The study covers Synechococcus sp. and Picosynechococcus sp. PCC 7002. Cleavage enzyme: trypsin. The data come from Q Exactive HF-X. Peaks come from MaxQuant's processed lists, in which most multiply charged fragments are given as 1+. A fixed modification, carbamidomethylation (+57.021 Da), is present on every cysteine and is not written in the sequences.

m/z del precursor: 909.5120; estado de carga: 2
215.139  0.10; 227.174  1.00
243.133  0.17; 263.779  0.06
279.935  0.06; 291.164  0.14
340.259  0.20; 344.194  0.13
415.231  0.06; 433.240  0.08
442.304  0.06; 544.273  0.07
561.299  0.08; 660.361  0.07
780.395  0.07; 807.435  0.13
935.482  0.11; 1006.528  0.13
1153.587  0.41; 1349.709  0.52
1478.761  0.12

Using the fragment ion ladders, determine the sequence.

A neutral mass of 1817.009 Da follows from the precursor at m/z 909.5120 with charge 2+.

Start at 19.018 (water plus a proton) and follow the y series from the C-terminus:
y? 291.164: +272.146 = a gap (residues unknown)
y? 433.240: +142.076 = a mass that would fit A + A
y? 561.299: +128.059 = Q
y? 660.361: +99.062 = V
y? 807.435: +147.074 = F
y? 935.482: +128.047 = Q
y? 1006.528: +71.046 = A
y? 1153.587: +147.059 = F
y? 1349.709: +196.122 = maybe P + V; order not shown
y? 1478.761: +129.052 = E
Gap from the last y ion to MH+: 339.26 = a gap (residues unknown)

b series read N-terminus first; origin at a proton (1.007):
b2 227.174: +226.167 = a mass that would fit L/I + L/I
b3 340.259: +113.085 = L/I

These singly charged ions give only part of the sequence: (226.167 Da)LE(196.122 Da)FAQFVQ(142.076 Da)(272.146 Da). Leu and Ile weigh the same, so both are written L.

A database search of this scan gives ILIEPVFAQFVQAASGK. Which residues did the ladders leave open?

IL accounts for the 226.167 gap (calc. 226.168).
PV accounts for the 196.122 gap (calc. 196.121).
AA accounts for the 142.076 gap (calc. 142.074).
SGK accounts for the 272.146 gap (calc. 272.148).
Calculated mass 1817.009 Da; observed 1817.009 Da.

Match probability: 99%
Peak labels: 227.174 [b2]; 1349.709 [y13]; 1153.587 [y11]; 340.259 [b3]; 243.133 [internal IE]; 291.164 [y3]; 807.435 [y8]; 1006.528 [y10]; 344.194 [y4-18]; 1478.761 [y14]; 935.482 [y9]; 215.139 [internal IE-28]; 561.299 [y6]; 433.240 [y5]; 660.361 [y7]; 544.273 [y6-17]; 415.231 [y5-18]